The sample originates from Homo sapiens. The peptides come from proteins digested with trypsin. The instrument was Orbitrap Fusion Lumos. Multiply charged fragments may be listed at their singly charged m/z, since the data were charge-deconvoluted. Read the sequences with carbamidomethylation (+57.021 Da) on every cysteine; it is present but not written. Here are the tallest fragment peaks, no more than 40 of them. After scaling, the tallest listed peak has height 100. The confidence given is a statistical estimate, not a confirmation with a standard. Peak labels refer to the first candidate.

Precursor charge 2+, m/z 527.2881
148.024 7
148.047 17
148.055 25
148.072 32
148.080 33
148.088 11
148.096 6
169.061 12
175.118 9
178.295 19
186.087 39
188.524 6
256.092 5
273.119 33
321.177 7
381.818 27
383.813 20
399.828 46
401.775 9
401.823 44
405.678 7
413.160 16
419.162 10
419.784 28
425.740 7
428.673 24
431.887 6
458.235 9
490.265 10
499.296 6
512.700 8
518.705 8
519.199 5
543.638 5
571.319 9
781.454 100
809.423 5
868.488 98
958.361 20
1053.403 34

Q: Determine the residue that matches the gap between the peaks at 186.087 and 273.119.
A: The step is 87.032; serine (S) has residue mass 87.032 and matches it.

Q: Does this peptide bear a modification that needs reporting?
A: No, none.

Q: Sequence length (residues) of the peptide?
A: It has 10 residues.

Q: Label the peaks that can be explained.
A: 169.061 b2-NH3, 186.087 b2, 256.092 b3-NH3, 273.119 b3, 321.177 y3, 425.740 y8-H2O++, 458.235 y4, 490.265 y9-NH3++, 571.319 y5, 781.454 y7, 868.488 y8

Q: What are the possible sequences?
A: GQSPLLHSSK
Probability: 99%

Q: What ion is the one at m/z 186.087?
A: m/z 186.087 is due to b2, that is, the first 2 residues (GQ), charge 1+.